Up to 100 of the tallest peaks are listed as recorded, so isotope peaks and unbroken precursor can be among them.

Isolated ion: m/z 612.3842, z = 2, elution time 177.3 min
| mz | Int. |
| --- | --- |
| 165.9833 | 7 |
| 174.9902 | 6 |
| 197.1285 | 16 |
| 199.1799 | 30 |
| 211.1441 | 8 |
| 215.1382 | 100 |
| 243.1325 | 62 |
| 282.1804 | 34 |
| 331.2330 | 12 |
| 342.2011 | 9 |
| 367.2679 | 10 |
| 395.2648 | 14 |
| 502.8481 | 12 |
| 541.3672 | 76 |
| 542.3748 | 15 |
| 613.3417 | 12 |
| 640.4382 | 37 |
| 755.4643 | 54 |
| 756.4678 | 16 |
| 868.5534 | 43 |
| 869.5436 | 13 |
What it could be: {"EIIIDVPLAIK": "99%"}
Mods: none
Formula: C58H102N12O16
Calculated mass: 1222.7537 Da
Precursor error: +0.1 ppm
Share of listed intensity explained: 85%
Annotation: 197.13 internal VP, 211.14 internal PL, 215.14 a2, 243.13 b2, 282.18 internal PLA, 331.23 y3, 342.20 internal IID, 395.26 internal PLAI, 541.37 y5, 542.37 y5 iso1, 640.44 y6, 755.46 y7, 756.47 y7 iso1, 868.55 y8

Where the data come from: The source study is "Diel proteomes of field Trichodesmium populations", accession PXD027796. Sample conditions: organism: Trichodesmium; material: colonies of mixed morphology; setting: open ocean surface, subtropical Atlantic; extract: SDS protein extract, tryptic digest. The protease here was trypsin. Which instrument? Q Exactive HF.